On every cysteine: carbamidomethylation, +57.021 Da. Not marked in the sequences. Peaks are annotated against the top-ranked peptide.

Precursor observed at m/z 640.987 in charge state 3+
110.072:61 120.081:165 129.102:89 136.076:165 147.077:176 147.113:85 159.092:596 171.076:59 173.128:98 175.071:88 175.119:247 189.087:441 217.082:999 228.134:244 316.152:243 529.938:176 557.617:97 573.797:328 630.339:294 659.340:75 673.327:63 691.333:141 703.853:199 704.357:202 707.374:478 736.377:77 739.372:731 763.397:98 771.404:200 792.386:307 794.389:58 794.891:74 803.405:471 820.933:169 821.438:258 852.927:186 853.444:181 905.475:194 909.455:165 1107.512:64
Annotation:
175.119 → y1
573.797 → y10^2
630.339 → y11^2
703.853 → y12^2
739.372 → y13^2
803.405 → y14^2
217.082 → b2
316.152 → b3
707.374 → y13-64^2
771.404 → y14-64^2
794.891 → y14-17^2
189.087 → a2
228.134 → int. VQ
704.357 → y12^2 13C
Call: SEVQAM(ox)LGQSTEELRAR
Confidence in the match: 0.90
Other possibilities: none found
Mods: oxidation on M6
Molecular formula: C77H133N25O30S
Calculated monoisotopic mass: 1919.9371 Da
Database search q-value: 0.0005
From protein: Apolipoprotein E (APOE, Q28502)

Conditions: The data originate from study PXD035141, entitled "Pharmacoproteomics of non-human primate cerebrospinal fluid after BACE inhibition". The biological material was derived from Macaca mulatta. Recorded for this sample: material: cerebrospinal fluid. Cleaved with trypsin. Mass spectrometer Q Exactive, fragmentation HCD.